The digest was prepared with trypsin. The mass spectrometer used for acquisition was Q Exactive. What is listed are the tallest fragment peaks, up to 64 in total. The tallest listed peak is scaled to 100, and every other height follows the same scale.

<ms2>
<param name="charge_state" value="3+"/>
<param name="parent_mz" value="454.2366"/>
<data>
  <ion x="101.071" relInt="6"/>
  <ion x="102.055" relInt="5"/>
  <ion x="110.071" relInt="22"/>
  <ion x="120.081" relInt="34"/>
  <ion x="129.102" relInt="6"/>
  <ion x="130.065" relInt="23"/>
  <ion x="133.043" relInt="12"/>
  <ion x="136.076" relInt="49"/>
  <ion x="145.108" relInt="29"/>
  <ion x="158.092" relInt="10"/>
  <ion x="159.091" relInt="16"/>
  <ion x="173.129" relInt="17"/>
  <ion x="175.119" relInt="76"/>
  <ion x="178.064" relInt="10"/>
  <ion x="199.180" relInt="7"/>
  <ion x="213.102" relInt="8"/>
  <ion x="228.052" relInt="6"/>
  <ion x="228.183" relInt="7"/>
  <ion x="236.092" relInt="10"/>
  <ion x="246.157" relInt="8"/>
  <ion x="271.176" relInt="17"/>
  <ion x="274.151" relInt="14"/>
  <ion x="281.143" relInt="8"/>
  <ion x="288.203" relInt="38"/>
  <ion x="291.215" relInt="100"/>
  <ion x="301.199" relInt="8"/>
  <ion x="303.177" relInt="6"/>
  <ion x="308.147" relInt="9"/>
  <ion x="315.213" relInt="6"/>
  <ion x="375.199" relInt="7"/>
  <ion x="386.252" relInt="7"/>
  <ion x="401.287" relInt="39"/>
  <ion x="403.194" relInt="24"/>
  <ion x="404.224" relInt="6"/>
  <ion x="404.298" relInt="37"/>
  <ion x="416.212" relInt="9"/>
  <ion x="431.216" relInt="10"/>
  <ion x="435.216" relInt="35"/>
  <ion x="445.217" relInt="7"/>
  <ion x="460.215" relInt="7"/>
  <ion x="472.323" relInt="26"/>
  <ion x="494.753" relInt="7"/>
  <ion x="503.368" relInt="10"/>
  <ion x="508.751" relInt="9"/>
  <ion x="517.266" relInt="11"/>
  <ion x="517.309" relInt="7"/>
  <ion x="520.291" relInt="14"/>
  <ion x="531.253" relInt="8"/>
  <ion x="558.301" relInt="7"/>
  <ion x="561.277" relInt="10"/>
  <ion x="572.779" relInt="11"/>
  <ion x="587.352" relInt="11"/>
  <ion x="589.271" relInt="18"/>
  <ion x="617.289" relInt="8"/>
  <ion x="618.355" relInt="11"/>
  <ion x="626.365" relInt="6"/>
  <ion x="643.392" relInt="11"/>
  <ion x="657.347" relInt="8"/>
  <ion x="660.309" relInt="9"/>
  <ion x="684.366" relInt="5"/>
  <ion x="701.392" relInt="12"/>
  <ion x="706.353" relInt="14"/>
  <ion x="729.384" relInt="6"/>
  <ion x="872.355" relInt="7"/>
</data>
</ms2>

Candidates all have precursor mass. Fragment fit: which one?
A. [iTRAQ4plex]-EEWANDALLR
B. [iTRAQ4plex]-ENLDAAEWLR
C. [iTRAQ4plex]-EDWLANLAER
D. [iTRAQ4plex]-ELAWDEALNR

A, that is, [iTRAQ4plex]-EEWANDALLR.

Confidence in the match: 99%
Fragment matches: y_1 at 175.12, y_2 at 288.20, y_3 at 401.29, y_4 at 472.32, y_5 at 587.35, y_6 at 701.39, b_1 at 274.15, b_2 at 403.19, b_3 at 589.27, b_4 at 660.31, y_1-NH3 at 158.09, y_2-NH3 at 271.18, y_6-NH3 at 684.37, b_6-NH3 at 872.36, a_1 at 246.16, a_2 at 375.20, a_3 at 561.28, imm. E at 102.06, imm. W at 159.09, cleaved tag at 145.11